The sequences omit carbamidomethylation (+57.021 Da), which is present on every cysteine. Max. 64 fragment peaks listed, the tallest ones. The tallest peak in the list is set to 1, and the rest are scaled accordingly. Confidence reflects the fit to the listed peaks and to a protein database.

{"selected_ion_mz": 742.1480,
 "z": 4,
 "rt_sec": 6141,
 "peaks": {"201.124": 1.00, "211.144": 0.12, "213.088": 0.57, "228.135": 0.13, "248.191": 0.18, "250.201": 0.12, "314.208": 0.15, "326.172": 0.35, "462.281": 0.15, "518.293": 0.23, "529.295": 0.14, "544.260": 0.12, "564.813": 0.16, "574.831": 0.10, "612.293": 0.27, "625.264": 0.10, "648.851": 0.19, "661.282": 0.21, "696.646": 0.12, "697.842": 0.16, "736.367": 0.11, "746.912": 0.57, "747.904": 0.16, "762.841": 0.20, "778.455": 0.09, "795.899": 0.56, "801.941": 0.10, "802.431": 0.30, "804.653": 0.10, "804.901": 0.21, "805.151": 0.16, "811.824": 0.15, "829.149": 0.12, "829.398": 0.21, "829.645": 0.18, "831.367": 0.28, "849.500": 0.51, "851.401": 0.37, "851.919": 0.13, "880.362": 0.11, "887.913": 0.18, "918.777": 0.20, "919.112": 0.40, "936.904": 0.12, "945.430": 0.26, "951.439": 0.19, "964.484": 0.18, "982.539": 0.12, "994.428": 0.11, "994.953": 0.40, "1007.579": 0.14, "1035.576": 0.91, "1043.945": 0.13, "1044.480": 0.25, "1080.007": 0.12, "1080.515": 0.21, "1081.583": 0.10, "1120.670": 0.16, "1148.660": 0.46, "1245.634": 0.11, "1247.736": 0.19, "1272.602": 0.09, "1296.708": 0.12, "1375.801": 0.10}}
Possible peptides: {"LIR(+6)PEYAWIVQPVSGAVYDR(+6)PGAS(ph)PK(+4)": "strong"}
Mods: a heavy SILAC label on R3, a heavy SILAC label on R20, phosphorylation on S24 and a SILAC label on K26
Calculated mass: 2964.5603 Da
Mass error: +0.9 ppm
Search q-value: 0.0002
Protein: Nuclear pore complex protein Nup160 (NUP160, Q12769)
Species: Homo sapiens
Labelled peaks: {"int. GAV": 228.14, "y2": 248.19, "b8++": 518.29, "b9++": 574.83, "y13-H3PO4++": 648.85, "y13++": 697.84, "y15-H3PO4++": 746.91, "b6": 778.46, "y15++": 795.90, "y7": 802.43, "b7": 849.50, "y16-NH3++": 851.40, "y9-H3PO4": 982.54, "a8": 1007.58, "b8": 1035.58, "y9": 1080.52, "y10-H3PO4": 1081.58, "a9": 1120.67, "b9": 1148.66, "b10": 1247.74, "y13-H3PO4": 1296.71, "b11": 1375.80}

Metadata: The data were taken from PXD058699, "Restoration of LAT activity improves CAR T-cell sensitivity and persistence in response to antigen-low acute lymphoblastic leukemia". Organism: Homo sapiens. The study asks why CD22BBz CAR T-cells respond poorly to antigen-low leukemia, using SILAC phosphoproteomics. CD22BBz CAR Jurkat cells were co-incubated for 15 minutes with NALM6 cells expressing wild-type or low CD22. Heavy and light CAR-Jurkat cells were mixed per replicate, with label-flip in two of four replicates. Recorded for this sample: strain: Jurkat (CD22BBz CAR clone) co-incubated with NALM6; material: cells; time: 15 min co-incubation; extract: phosphopeptides (TiO2 and Fe-NTA enrichment); fraction: high pH fraction 11. The proteins underwent trypsin digestion. MS/MS on Q Exactive HF-X, fragmentation by HCD.